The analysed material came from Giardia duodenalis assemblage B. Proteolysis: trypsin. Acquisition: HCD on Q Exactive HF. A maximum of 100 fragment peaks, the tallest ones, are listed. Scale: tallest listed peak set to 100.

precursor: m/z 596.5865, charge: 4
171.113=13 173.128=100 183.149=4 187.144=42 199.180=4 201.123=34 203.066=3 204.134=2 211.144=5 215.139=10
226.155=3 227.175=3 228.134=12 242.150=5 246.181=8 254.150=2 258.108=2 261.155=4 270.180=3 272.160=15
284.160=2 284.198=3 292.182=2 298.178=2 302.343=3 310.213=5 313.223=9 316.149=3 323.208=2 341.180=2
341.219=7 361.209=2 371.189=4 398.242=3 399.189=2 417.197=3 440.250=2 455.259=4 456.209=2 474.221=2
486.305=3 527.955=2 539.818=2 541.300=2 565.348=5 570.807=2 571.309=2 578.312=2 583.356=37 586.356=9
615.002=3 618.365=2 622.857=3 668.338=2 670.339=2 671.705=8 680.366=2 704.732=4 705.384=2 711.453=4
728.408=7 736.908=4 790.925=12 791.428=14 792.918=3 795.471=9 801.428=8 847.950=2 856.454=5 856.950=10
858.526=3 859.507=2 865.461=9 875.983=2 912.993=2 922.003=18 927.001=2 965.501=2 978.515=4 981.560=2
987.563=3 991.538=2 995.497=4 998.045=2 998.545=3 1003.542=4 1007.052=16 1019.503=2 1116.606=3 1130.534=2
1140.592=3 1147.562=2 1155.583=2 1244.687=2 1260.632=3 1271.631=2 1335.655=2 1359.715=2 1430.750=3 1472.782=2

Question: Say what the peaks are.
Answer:
  171.11 int VA
  173.13 a2
  199.18 int II-CO
  201.12 b2
  204.13 y2
  226.16 int KP
  227.18 int II
  228.13 int AVG
  242.15 int IQ
  254.15 b3-H2O
  258.11 int QE
  261.16 y3
  270.18 int VAV
  272.16 b3
  284.20 int GII
  292.18 y6^2+
  323.21 int KPP
  341.22 int AVGI
  371.19 int IQE
  486.31 y5
  583.36 y6
  615.00 y16^3+
  622.86 y11^2+
  671.71 y18^3+
  680.37 y12^2+
  704.73 y19^3+
  711.45 y7
  728.41 y20^3+
  736.91 y13^2+
  792.92 y14-NH3^2+
  801.43 y14^2+
  856.45 y15-H2O^2+
  856.95 y15-NH3^2+
  858.53 y8
  865.46 y15^2+
  912.99 y16-H2O^2+
  922.00 y16^2+
  987.56 y9
  998.05 b18^2+
  998.55 y18-NH3^2+
  1007.05 y18^2+
  1116.61 y10
  1244.69 y11
  1359.72 y12

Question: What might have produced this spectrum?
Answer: {"TVAVGIIQEIDKEEFKPPKGGK": "99%"}

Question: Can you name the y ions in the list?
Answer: y2, y3, y5, y6, y7, y8, y9, y10, y11, y12, y13, y14, y15, y16, y18, y19 and y20.

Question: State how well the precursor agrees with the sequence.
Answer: Theoretical m/z = 596.5862, thus error = +0.4 ppm.

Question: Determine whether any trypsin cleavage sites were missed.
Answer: Count: 2. Location: after K12 and K19.

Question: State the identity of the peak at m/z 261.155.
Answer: Assignment for m/z 261.155: y3, i.e. the last 3 residues (GGK), charge 1+.